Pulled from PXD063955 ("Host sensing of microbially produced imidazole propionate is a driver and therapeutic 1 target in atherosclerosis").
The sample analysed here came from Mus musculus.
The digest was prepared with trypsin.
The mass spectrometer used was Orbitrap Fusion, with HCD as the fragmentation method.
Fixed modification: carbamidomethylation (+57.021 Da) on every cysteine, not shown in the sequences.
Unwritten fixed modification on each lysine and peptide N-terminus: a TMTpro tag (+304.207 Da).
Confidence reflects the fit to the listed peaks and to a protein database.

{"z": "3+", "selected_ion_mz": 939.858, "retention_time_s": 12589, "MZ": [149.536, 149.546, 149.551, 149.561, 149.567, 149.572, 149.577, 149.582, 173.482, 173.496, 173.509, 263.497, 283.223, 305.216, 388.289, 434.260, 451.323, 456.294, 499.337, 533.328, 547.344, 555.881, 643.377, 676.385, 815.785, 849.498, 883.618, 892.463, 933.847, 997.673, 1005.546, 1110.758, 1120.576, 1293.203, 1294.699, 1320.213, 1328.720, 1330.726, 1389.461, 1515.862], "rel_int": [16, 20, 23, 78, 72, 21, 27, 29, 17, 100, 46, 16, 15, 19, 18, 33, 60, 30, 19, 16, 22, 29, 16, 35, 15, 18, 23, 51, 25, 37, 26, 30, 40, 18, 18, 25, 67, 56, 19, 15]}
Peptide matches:
  EIESEIDSEEELINKK (prob. 99%)
Mods: only the fixed ones; Calculated monoisotopic mass: 2816.5477 Da; Matched intensity: 37%; Backbone bonds with an ion: 10 of 15; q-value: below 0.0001; Organism: Mus musculus; Precursor neutral mass: 2816.552 Da; Order not fixed by the main ion series: S4-E5, S8-L12
Peaks accounted for: cleaved tag (305.216) | b1 (434.260) | y1 (451.323) | y3++ (499.337) | b2 (547.344) | y4++ (555.881) | b3 (676.385) | y9++ (849.498) | y2 (883.618) | b5 (892.463) | prec-H2O+++ (933.847) | y3 (997.673) | b6 (1005.546) | y4 (1110.758) | b7 (1120.576)